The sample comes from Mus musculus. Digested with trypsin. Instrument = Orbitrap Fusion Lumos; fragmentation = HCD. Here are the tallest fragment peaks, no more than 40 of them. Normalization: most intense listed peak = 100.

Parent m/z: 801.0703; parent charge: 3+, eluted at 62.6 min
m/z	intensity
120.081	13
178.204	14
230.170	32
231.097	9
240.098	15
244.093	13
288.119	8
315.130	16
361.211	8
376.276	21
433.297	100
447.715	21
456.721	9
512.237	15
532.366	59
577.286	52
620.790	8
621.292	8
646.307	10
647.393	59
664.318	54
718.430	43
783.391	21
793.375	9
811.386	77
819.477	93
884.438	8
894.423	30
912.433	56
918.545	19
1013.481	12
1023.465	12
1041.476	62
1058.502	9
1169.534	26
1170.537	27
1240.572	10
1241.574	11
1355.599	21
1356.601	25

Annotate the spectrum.
y1+ (376.28) | y2+ (433.30) | y3+ (532.37) | y4+ (647.39) | y5+ (718.43) | y6+ (819.48) | y7+ (918.55) | b1+ (361.21) | b3+ (577.29) | b4+ (664.32) | b5+ (811.39) | b6+ (912.43) | b7+ (1041.48) | b8+ (1169.53) | b9+ (1240.57) | b10+ (1355.60) | b4-H2O+ (646.31) | b5-H2O+ (793.38) | b6-H2O+ (894.42) | b7-H2O+ (1023.47) | a5+ (783.39) | a6+ (884.44) | a7+ (1013.48) | int. TE (231.10) | int. DQ (244.09) | int. TAD (288.12) | int. QAD (315.13) | F immonium (120.08) | intact tag (230.17) | b8+ 13C (1170.54) | b9+ 13C (1241.57) | b10+ 13C (1356.60)

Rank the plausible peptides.
- [+229.1629]-MTDSFTEQADQVTADVGK[+229.1629] | confident